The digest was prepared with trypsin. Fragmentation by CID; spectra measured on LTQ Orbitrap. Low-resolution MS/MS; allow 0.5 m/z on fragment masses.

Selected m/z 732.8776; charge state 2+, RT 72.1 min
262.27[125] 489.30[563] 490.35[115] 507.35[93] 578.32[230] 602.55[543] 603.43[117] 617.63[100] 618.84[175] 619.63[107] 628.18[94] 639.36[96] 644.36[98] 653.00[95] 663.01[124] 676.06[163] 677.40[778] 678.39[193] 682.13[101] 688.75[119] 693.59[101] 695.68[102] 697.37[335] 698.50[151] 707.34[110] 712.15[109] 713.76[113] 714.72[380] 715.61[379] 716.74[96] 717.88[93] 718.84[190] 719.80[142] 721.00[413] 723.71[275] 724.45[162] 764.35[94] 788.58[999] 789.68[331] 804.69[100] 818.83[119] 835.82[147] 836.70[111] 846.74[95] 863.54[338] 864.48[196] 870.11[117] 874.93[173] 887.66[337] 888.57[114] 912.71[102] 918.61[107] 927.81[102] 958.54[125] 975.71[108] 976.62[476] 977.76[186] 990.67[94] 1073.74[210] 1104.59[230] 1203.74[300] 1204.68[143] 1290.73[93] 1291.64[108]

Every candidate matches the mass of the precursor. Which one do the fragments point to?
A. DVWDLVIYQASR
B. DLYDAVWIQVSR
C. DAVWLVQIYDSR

B, that is, DLYDAVWIQVSR. b and y ions that find a matching peak: 4 for A, 16 for B and 5 for C.

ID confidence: almost certain, 99%
Peak identities: y2 at 262.27; y4 or b4-H2O at 489.30; b4 at 507.35; b5 at 578.32; y5 at 602.55; y5 isotope at 603.43; b6 at 677.40; b6 isotope at 678.39; y6 at 788.58; y6 isotope at 789.68; b7 at 863.54; b7 isotope at 864.48; y7 at 887.66; y7 isotope at 888.57; y8 or b8-H2O at 958.54; b8 at 976.62; b8 isotope at 977.76; y9 at 1073.74; b9 at 1104.59; b10 at 1203.74; b10 isotope at 1204.68; b11 at 1290.73